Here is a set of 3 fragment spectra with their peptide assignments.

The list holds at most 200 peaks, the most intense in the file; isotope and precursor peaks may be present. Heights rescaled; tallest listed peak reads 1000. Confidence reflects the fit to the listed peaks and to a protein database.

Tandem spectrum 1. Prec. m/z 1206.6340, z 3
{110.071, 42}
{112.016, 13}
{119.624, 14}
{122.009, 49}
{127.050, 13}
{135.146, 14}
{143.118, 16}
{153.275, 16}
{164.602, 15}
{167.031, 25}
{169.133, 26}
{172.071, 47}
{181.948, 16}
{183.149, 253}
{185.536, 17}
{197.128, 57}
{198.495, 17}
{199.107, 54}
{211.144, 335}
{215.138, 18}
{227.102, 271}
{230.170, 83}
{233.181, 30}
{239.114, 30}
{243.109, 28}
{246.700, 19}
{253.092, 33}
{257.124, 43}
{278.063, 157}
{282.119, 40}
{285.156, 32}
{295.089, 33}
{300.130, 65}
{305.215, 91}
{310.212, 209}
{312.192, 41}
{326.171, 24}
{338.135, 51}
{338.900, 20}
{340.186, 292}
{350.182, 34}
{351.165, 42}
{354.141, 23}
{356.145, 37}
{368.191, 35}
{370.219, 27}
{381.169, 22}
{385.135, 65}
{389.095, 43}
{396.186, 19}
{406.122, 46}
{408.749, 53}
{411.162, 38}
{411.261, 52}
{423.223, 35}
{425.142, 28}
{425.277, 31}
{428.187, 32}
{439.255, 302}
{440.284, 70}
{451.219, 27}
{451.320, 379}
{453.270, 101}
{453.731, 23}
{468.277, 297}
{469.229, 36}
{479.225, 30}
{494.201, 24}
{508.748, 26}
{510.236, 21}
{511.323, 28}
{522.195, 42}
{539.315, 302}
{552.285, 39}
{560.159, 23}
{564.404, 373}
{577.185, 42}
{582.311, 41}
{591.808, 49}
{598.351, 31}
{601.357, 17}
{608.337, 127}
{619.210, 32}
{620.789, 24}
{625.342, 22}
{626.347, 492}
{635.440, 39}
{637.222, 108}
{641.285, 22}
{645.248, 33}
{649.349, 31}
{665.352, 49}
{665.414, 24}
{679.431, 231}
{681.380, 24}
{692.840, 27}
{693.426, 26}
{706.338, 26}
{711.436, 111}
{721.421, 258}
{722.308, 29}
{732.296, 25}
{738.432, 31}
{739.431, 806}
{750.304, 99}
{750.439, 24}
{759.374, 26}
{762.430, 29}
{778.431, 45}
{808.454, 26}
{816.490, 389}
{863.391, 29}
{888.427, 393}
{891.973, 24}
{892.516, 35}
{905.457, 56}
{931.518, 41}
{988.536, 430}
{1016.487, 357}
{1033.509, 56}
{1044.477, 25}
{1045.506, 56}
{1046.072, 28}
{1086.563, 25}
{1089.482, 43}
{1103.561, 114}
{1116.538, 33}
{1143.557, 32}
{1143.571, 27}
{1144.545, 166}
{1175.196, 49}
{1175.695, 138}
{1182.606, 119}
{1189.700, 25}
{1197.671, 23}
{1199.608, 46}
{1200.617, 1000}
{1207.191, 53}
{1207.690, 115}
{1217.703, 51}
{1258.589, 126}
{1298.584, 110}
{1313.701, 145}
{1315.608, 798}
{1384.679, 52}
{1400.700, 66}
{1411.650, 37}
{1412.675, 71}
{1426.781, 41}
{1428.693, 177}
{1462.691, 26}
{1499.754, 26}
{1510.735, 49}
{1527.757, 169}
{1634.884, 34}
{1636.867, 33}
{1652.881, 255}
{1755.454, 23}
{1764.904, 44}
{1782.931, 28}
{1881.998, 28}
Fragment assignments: 451.320 y1 +K[+304.2071], 564.404 y2 +L, 679.431 y3 +D, 816.490 y4 +H, 408.749 y4++, 931.518 y5 +D, 988.536 y6 +G, 1103.561 y7 +D, 552.285 y7++, 1200.617 y8 +P, 1313.701 y9 +L, 1426.781 y10 +I, 1652.881 y12 +PE, 1046.072 y16++, 468.277 b1 +[+304.2071]-Y, 539.315 b2 +A, 626.347 b3 +S, 739.431 b4 +I, 888.427 b5 +C[+45.9877], 1016.487 b6 +Q, 1144.545 b7 +Q, 1258.589 b8 +N, 1315.608 b9 +G, 1428.693 b10 +I, 1527.757 b11 +V, 1182.606 y8-H2O, 591.808 y8-H2O++, 1634.884 y12-H2O, 1764.904 y13-NH3, 608.337 b3-H2O, 721.421 b4-H2O, 1298.584 b9-NH3, 1510.735 b11-NH3, 440.284 a1, 511.323 a2, 598.351 a3, 711.436 a4, 1400.700 a10, 169.133 VP-CO internal, 172.071 NG internal, 183.149 PI-CO internal, 197.128 VP internal, 199.107 EP-CO internal, 211.144 PI internal, 227.102 EP internal, 243.109 QN internal, 253.092 DH internal, 257.124 QQ internal, 278.063 C[+45.9877]Q internal, 285.156 NGI internal, 300.130 QNG internal, 310.212 IVP internal, 326.171 VEP internal, 338.135 EPE-H2O internal, 340.186 PEI internal, 356.145 EPE internal, 385.135 PDGD internal, 406.122 C[+45.9877]QQ internal, 425.142 DGDH internal, 428.187 QQNG internal, 439.255 PIVE internal, 453.270 PEIL internal, 469.229 EPEI internal, 522.195 PDGDH internal, 637.222 PDGDHD internal, 665.352 PIVEPE internal, 110.071 imm(H), 305.215 tag ion, 135.146 reporter ion
Leading candidate: [+304.2071]-YASIC[+45.9877]QQNGIVPIVEPEILPDGDHDLK[+304.2071] [0.90]

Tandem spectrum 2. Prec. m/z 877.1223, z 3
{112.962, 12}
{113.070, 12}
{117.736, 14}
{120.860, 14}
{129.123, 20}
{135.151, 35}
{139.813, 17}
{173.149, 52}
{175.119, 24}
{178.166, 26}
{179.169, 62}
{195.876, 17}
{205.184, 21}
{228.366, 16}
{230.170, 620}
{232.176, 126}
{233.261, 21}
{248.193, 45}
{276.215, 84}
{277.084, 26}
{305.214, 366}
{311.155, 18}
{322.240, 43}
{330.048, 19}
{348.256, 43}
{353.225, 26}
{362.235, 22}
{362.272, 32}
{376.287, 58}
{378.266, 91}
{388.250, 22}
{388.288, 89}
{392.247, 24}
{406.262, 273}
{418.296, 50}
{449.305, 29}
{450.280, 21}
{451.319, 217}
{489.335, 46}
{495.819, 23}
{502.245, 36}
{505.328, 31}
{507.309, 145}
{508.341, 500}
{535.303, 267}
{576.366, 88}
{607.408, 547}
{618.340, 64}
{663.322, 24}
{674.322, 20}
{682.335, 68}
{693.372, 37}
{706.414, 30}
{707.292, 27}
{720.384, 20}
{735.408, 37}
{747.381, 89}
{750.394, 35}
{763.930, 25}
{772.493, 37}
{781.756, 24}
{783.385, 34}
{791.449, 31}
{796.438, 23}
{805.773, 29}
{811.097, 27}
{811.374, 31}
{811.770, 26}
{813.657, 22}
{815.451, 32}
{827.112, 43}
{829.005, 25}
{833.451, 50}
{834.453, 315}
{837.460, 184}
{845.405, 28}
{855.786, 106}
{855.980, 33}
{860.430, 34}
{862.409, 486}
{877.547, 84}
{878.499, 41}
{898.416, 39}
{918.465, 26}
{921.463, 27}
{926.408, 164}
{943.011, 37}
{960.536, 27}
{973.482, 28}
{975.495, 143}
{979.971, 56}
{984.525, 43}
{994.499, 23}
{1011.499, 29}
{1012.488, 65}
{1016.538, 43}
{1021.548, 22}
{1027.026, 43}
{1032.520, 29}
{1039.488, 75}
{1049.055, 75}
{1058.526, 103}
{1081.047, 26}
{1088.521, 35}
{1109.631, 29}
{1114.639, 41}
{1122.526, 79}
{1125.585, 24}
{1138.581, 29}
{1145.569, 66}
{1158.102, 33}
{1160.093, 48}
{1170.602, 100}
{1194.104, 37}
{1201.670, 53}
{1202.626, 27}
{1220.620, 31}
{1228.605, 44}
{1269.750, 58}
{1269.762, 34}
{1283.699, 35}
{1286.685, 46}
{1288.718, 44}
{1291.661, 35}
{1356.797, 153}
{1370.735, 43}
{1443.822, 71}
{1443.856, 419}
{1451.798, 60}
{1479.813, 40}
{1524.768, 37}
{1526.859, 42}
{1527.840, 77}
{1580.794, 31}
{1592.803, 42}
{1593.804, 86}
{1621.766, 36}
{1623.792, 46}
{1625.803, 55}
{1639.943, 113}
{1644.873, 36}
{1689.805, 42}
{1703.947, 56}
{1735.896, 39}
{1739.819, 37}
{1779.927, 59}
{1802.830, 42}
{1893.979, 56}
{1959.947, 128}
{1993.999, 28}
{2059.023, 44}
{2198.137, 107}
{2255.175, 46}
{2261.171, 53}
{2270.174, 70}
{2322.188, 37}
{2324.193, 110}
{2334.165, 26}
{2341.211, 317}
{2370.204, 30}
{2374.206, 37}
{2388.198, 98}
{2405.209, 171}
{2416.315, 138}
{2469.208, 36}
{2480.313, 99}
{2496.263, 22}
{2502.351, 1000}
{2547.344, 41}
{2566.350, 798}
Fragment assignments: 451.319 y1 +K[TMTpro], 508.341 y2 +G, 607.408 y3 +V, 837.460 y5 +DD, 1269.762 y6 +K[TMTpro], 1356.797 y7 +S, 1443.822 y8 +S, 1703.947 y10 +LM[Oxidation], 406.262 b1 +[TMTpro]-T, 535.303 b2 +E, 682.335 b3 +M[Oxidation], 811.374 b4 +E, 926.408 b5 +D, 1039.488 b6 +L, 1526.859 y9-CH4SO, 1639.943 y10-CH4SO, 618.340 b3-CH4SO, 747.381 b4-CH4SO, 862.409 b5-CH4SO, 975.495 b6-CH4SO, 1122.526 b7-CH4SO, 378.266 a1, 507.309 a2, 783.385 a4, 898.416 a5, 1011.499 a6, 855.786 p-CH4SO+++, 750.394 SK[TMTpro]DD internal, 305.214 tag ion, 135.151 reporter ion
Leading candidate: [TMTpro]-TEM[Oxidation]EDLM[Oxidation]SSK[TMTpro]DDVGK[TMTpro] [0.99]
Explained intensity: 33%

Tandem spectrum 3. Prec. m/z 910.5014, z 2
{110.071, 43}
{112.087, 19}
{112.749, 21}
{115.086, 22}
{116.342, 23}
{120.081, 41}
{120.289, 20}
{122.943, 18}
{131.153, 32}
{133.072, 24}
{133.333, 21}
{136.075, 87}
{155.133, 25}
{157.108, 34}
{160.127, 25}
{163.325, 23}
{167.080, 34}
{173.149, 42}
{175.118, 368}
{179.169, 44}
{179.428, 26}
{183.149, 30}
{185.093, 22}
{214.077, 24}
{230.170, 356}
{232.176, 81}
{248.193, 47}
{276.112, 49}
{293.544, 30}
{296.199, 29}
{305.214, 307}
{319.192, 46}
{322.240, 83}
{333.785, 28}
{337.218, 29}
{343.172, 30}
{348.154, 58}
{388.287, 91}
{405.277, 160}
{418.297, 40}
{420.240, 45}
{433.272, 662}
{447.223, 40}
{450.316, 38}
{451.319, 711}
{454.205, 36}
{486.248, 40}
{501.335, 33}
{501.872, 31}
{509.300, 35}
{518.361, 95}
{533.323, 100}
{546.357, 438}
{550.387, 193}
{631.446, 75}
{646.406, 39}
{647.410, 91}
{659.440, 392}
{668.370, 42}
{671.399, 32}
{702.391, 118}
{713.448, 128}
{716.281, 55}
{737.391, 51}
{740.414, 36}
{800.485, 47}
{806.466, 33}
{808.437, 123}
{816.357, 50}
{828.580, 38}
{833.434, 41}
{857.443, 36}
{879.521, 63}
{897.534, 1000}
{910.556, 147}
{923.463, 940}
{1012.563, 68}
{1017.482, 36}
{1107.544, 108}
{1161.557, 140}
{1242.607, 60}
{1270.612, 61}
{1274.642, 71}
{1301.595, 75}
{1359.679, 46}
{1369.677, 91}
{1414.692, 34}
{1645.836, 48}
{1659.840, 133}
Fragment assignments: 451.319 y1 +K[+304.2071], 550.387 y2 +V, 713.448 y3 +Y, 800.485 y4 +S, 897.534 y5 +P, 1012.563 y6 +D, 1161.557 y7 +C[+45.9877], 1274.642 y8 +I, 433.272 b1 +[+304.2071]-Q, 546.357 b2 +L, 659.440 b3 +I, 808.437 b4 +C[+45.9877], 923.463 b5 +D, 1107.544 b7 +PS, 1270.612 b8 +Y, 1369.677 b9 +V, 879.521 y5-H2O, 405.277 a1, 518.361 a2, 631.446 a3, 1242.607 a8, 167.080 PS-H2O internal, 185.093 PS internal, 348.154 PSY internal, 447.223 PSYV internal, 136.075 imm(Y), 305.214 tag ion
Leading candidate: [+304.2071]-QLIC[+45.9877]DPSYVK[+304.2071] [0.90]

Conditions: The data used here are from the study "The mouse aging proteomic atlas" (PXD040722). Sample organism: Mus musculus. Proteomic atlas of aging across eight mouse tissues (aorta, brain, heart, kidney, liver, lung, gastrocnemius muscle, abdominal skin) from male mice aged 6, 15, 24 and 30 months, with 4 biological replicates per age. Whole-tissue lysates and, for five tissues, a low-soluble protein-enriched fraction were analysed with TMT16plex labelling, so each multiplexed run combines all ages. Cleaved with trypsin. Run on Orbitrap Fusion Lumos.